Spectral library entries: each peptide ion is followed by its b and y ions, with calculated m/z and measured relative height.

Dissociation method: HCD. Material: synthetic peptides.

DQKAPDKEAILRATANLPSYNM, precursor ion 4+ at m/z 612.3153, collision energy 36
150.058 94 y1+
244.093 22 b2+
264.101 32 y2+
328.156 1 b6++
372.188 11 b3+
392.203 1 b7++
427.165 2 y3+
443.225 39 b4+
455.921 1 b12+++
456.725 3 b8++
492.243 3 b9++
536.962 7 b15+++
540.278 1 b5+
548.785 1 b10++
574.976 35 b16+++
611.249 3 y5+
612.671 21 b17+++
655.305 3 b6+
718.896 3 b13++
769.420 3 b14++
783.400 2 b7+
804.939 22 b15++
861.960 100 b16++
896.475 2 y16++
918.502 56 b17++
1010.545 7 b19++

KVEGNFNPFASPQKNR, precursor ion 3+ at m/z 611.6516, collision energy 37
175.119 12 y1+
228.171 6 b2+
273.161 1 y4++
289.162 10 y2+
321.688 24 y5++
338.177 2 b6++
357.213 11 b3+
365.204 10 y6++
395.198 13 b7++
400.722 2 y7++
414.235 2 b4+
417.257 12 y3+
443.725 5 b8++
474.257 5 y8++
522.783 24 y9++
528.278 18 b5+
545.315 12 y4+
552.777 1 b10++
579.804 4 y10++
642.368 86 y5+
644.820 1 b12++
653.339 2 y11++
675.346 27 b6+
710.360 1 y12++
729.400 69 y6+
738.871 3 y13++
789.389 71 b7+
800.437 100 y7+
803.392 4 y14++
852.926 2 y15++
886.442 1 b8+
947.506 25 y8+
1033.510 2 b9+
1044.558 56 y9+
1104.547 1 b10+
1158.601 7 y10+
1191.579 1 b11+
1288.632 1 b12+
1305.670 1 y11+
1476.734 1 y13+

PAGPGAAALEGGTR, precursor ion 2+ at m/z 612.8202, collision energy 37
169.097 52 b2+
175.119 21 y1+
226.119 76 b3+
276.167 2 y2+
323.171 5 b4+
333.188 2 y3+
352.190 4 y7++
380.193 12 b5+
390.210 46 y4+
451.230 10 b6+
500.265 34 y11++
519.252 31 y5+
522.267 5 b7+
528.775 8 y12++
593.304 3 b8+
632.336 45 y6+
703.373 76 y7+
774.410 100 y8+
845.448 38 y9+
902.469 65 y10+
999.522 51 y11+
1056.543 77 y12+
1127.580 50 y13+

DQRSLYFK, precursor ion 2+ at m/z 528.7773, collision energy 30
147.113 35 y1+
244.093 2 b2+
244.117 1 b4++
294.181 31 y2+
300.659 1 b5++
382.190 2 b6++
400.194 3 b3+
407.235 1 y6++
455.725 1 b7++
457.245 6 y3+
471.264 100 y7++
487.226 3 b4+
570.329 1 y4+
600.310 22 b5+
657.361 3 y5+
763.373 61 b6+
813.462 3 y6+
910.442 31 b7+

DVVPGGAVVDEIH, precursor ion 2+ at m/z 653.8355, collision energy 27
156.077 5 y1+
215.103 33 b2+
314.171 10 b3+
398.203 1 y3+
497.254 100 y10++
513.230 3 y4+
546.788 12 y11++
596.304 2 b7+
612.299 6 y5+
711.367 3 y6+
782.404 1 y7+
839.426 5 y8+
896.447 6 y9+
993.500 46 y10+
1092.568 1 y11+

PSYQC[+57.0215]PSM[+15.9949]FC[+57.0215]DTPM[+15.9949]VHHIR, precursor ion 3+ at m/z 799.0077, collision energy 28
175.119 13 y1+
185.092 12 b2+
281.664 7 y4++
288.203 7 y2+
425.262 20 y3+
453.242 56 y7++
476.214 32 b4+
503.766 51 y8++
562.321 24 y4+
636.245 46 b5+
714.829 9 y11++
831.863 9 y13++
880.389 100 y14++
905.477 45 y7+
960.405 58 y15++
1006.525 12 y8+
1024.434 11 y16++
1105.966 24 y17++
1149.482 10 y18++

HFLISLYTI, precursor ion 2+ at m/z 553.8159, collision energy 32
132.102 51 y1+
233.150 100 y2+
285.135 50 b2+
398.219 39 b3+
488.269 12 b8++
511.303 32 b4+
598.335 41 b5+
711.419 82 b6+
874.482 47 b7+

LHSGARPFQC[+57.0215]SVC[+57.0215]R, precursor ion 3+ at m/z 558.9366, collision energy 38
175.119 14 y1+
251.150 52 b2+
335.150 4 y2+
338.182 2 b3+
434.218 7 y3+
521.250 14 y4+
527.234 5 y8++
605.284 2 y9++
640.803 2 y10++
669.314 21 y11++
681.281 6 y5+
712.830 100 y12++
781.359 5 y13++
809.339 4 y6+
956.408 3 y7+
1053.460 17 y8+

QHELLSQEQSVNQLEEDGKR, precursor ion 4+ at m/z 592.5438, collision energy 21
198.087 4 b3++
266.125 2 b2+
311.171 6 b5++
354.687 7 b6++
360.235 1 y3+
395.167 2 b3+
418.717 10 b7++
423.719 2 y7++
468.236 9 y12+++
483.238 27 b8++
487.749 3 y8++
508.251 20 b4+
511.250 7 y13+++
544.770 26 y9++
547.267 14 b9++
553.936 10 y14+++
582.947 14 y15+++
590.783 7 b10++
594.304 33 y10++
604.305 13 y5+
620.641 2 y16+++
621.336 42 b5+
637.820 100 y11++
640.318 1 b11++
701.350 1 y18+++
701.850 82 y12++
708.367 12 b6+
733.348 4 y6+
761.368 2 b13++
766.371 70 y13++
830.400 9 y14++
836.426 10 b7+
846.432 2 y7+
873.916 8 y15++
965.469 5 b8+
974.490 1 y8+
1088.533 1 y9+

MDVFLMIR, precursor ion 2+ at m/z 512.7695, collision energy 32
175.119 16 y1+
247.075 79 b2+
288.203 6 y2+
340.202 1 y5++
346.143 20 b3+
419.243 27 y3+
493.212 2 b4+
532.328 52 y4+
606.296 1 b5+
679.396 100 y5+
778.464 55 y6+
893.491 56 y7+